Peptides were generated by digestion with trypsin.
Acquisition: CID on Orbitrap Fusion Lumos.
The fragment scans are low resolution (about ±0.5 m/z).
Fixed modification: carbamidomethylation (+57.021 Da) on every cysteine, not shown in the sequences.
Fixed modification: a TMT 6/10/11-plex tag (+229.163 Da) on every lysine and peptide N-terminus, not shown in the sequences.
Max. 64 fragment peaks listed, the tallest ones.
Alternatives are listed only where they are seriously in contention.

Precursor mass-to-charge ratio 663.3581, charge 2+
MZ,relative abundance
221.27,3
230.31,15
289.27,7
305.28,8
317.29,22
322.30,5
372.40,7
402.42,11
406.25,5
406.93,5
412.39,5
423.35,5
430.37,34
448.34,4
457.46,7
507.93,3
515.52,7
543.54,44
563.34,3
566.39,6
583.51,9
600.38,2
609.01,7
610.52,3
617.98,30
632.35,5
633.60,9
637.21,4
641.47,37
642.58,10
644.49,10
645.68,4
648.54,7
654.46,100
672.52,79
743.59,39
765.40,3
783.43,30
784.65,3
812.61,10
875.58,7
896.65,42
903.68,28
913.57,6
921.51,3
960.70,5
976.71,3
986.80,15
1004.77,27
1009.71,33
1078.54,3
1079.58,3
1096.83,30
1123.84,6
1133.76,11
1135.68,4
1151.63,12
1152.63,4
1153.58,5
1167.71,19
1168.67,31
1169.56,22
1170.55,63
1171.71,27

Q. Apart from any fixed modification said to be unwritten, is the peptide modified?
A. Negative.

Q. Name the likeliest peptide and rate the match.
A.
  SLLEACTFR [almost certain]

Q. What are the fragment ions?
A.
289.27	a1
305.28	y2-17
317.29	b1
322.30	y2
402.42	a2
406.25	y3-17
412.39	b2-18
423.35	y3
430.37	b2
515.52	a3
543.54	b3
566.39	y4-17
583.51	y4
644.49	a4
672.52	b4
743.59	b5
765.40	y6-18
783.43	y6
875.58	a6
896.65	y7
903.68	b6
976.71	a7
986.80	b7-18
1004.77	b7
1009.71	y8
1133.76	b8-18
1151.63	b8
1152.63	b8 isotope

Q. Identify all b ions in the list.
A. b1, b2, b3, b4, b5, b6, b7 and b8.

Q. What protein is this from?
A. Serotransferrin (TF, P02787), residues 688 to 696.